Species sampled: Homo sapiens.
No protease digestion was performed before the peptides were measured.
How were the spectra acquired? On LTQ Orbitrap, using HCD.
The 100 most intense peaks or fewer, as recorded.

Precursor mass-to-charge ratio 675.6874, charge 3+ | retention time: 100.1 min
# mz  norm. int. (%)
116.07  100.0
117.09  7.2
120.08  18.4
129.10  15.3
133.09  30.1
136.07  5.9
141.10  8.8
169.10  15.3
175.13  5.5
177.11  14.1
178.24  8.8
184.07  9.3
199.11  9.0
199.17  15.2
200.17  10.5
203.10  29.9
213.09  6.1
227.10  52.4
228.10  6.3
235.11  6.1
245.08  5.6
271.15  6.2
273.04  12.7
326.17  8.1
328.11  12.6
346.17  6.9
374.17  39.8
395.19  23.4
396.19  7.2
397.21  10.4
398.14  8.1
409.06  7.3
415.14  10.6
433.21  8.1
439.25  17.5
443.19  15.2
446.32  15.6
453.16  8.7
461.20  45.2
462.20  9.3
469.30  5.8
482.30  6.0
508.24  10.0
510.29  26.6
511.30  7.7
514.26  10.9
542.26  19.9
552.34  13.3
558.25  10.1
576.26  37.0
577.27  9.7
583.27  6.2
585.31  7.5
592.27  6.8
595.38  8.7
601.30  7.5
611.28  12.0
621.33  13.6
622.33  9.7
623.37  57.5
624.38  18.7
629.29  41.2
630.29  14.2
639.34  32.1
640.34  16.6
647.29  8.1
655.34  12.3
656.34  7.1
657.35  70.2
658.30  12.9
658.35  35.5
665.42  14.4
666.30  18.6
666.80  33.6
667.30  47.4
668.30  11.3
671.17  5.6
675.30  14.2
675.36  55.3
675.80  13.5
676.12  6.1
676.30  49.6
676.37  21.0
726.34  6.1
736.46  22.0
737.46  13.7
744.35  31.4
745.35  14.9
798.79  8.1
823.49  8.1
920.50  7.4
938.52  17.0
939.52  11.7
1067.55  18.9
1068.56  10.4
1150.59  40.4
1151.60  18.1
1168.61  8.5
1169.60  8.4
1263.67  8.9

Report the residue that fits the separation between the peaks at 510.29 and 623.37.
Peak-to-peak difference 113.08; matches leucine or isoleucine (L/I), residue mass 113.08.

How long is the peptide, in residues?
19 residues long.

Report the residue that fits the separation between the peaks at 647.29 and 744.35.
The spacing of 97.06 matches proline (P), whose residue mass is 97.05.

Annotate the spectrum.
y(1) at 116.07, y(2) at 203.10, y(5) at 576.26, y(6) at 647.29, y(7) at 744.35, b(2) at 169.10, b(4) at 397.21, b(5) at 510.29, b(6) at 623.37, b(7) at 736.46, b(8) at 823.49, b(9) at 938.52, b(10) at 1067.55, b(11) at 1168.61, y(4)-18 at 461.20, y(5)-18 at 558.25, y(6)-18 at 629.29, y(7)-18 at 726.34, b(9)-18 at 920.50, b(11)-18 at 1150.59, b(12)-18 at 1263.67, a(2) at 141.10, a(5) at 482.30, a(6) at 595.38, internal-PVE at 326.17, internal-PEF at 374.17, internal-PAPE at 395.19, internal-PVEL at 439.25, internal-ELIL at 469.30, internal-PAPEF at 542.26, internal-PVELI at 552.34, internal-PVELIL at 665.42, F immonium at 120.08, internal-PAPE+i at 396.19, y(4)-18+i at 462.20, b(5)+i at 511.30, y(5)+i at 577.27, b(6)+i at 624.38, y(6)-18+i at 630.29, b(7)+i at 737.46, y(7)+i at 745.35, b(9)+i at 939.52, b(10)+i at 1068.56, b(11)-18+i at 1151.60, b(11)+i at 1169.60

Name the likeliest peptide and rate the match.
APVELILSDETLPAPEFSP
Conf.: 0.99
Other possibilities: none

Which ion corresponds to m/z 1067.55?
m/z 1067.55 is labelled b(10), which refers to the first 10 residues (APVELILSDE), charge 1+.

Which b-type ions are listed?
b2, b4, b5, b6, b7, b8, b9, b10 and b11.

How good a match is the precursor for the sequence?
Calc. m/z 675.6857, error +2.5 ppm.